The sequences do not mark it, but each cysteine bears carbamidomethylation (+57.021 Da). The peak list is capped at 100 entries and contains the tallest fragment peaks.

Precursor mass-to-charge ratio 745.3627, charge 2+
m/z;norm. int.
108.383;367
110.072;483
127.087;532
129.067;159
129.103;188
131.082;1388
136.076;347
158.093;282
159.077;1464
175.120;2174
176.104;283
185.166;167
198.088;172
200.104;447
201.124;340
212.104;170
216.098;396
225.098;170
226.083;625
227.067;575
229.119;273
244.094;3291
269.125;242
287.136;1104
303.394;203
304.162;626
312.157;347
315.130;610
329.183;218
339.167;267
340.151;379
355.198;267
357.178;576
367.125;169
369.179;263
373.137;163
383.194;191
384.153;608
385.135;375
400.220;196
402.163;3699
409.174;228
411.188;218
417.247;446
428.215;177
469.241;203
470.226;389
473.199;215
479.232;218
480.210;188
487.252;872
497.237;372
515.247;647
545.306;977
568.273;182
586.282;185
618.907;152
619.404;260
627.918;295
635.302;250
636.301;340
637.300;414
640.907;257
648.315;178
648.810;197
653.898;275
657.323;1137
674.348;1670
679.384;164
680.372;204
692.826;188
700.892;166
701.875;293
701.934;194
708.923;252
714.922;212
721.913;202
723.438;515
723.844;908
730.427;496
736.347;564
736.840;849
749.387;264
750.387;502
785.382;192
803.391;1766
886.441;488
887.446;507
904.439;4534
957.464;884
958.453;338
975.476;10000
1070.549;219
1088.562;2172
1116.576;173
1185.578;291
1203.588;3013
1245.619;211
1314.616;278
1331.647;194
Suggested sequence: SAQDIATEEQIER [0.99]
Mods: none
Elemental formula: C60H100N18O26
Calculated monoisotopic mass: 1488.7056 Da
Precursor error: +3.5 ppm
Cleavages seen: 11 of 12
Source protein: DNA primase large subunit PriL (priL, A0A7J9PUD4)
Location: 278-290
Observed mass: 1488.711 Da
Order not fixed by the main ion series: S1-A2
Matched peaks: y1 at 175.120, y2 at 304.162, y3 at 417.247, y4 at 545.306, y5 at 674.348, y6 at 803.391, y7 at 904.439, y8 at 975.476, y9 at 1088.562, y10 at 1203.588, y11 at 1331.647, b2 at 159.077, b3 at 287.136, b4 at 402.163, b5 at 515.247, b6 at 586.282, y1-NH3 at 158.093, y3-NH3 at 400.220, y5-NH3 at 657.323, y6-H2O at 785.382, y8-H2O at 957.464, y8-NH3 at 958.453, y8-H2O++ at 479.232, y9-H2O at 1070.549, y10-H2O at 1185.578, y11-NH3 at 1314.616, b3-H2O at 269.125, b4-H2O at 384.153, b4-NH3 at 385.135, b5-H2O at 497.237, b6-H2O at 568.273, a2 at 131.082, a5 at 487.252, int. AQ at 200.104, int. DI-CO at 201.124, int. QD-CO at 216.098, int. DI at 229.119, int. QD at 244.094, int. AQD at 315.130, int. QDI at 357.178, int. AQDI at 428.215

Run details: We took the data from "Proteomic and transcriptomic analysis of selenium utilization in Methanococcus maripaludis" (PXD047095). Taxonomy: Methanococcus maripaludis. The study asks which genes and proteins of the methanogenic archaeon Methanococcus maripaludis respond to selenium supply. Five replicate cultures grown with selenite (culture 0) were serially passaged eight times in selenium-free medium (cultures 1 to 8), and the proteome and transcriptome of selenium-adequate and selenium-depleted cells were compared. Selenium sources and putative transporter mutants were further tested with a reporter strain. The protease used was trypsin. MS2 spectra: HCD, acquired on Q Exactive.